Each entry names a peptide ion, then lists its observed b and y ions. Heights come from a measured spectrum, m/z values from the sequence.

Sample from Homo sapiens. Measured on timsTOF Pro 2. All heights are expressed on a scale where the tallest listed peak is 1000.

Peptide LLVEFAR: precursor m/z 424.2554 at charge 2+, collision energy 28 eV
m/z 734.4196 I 231 [y6]
m/z 621.3355 I 1000 [y5]
m/z 522.2671 I 389 [y4]
m/z 393.2245 I 222 [y3]
m/z 246.1561 I 98 [y2]

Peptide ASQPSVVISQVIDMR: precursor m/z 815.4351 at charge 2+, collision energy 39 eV
m/z 1060.5819 I 913 [y9]
m/z 961.5135 I 239 [y8]
m/z 848.4294 I 696 [y7]
m/z 761.3975 I 304 [y6]
m/z 669.3566 I 587 [b7]
m/z 633.3389 I 478 [y5]
m/z 384.1878 I 217 [b4]
m/z 306.1594 I 1000 [y2]
m/z 287.1350 I 261 [b3]

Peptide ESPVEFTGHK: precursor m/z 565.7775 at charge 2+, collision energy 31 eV
m/z 1001.5051 I 67 [y9]
m/z 984.4421 I 72 [b9]
m/z 914.4730 I 252 [y8]
m/z 817.4203 I 472 [y7]
m/z 718.3519 I 820 [y6]
m/z 689.3141 I 113 [b6]
m/z 589.3093 I 1000 [y5]
m/z 542.2457 I 113 [b5]
m/z 442.2408 I 258 [y4]
m/z 413.2031 I 130 [b4]
m/z 341.1932 I 220 [y3]
m/z 284.1717 I 81 [y2]

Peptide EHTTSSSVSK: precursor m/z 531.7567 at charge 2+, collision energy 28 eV
m/z 933.4636 I 344 [y9]
m/z 829.3687 I 471 [b8]
m/z 796.4047 I 1000 [y8]
m/z 730.3002 I 227 [b7]
m/z 695.3570 I 504 [y7]
m/z 594.3093 I 748 [y6]
m/z 556.2361 I 260 [b5]
m/z 507.2773 I 328 [y5]
m/z 420.2453 I 185 [y4]
m/z 368.1565 I 328 [b3]
m/z 267.1088 I 588 [b2]
m/z 234.1448 I 235 [y2]

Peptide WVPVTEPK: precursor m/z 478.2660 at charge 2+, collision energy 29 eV
m/z 769.4454 I 57 [y7]
m/z 670.3770 I 1000 [y6]
m/z 583.3239 I 120 [b5]
m/z 573.3243 I 106 [y5]
m/z 474.2558 I 196 [y4]
m/z 383.2078 I 57 [b3]
m/z 373.2082 I 133 [y3]
m/z 286.1550 I 171 [b2]
m/z 244.1656 I 402 [y2]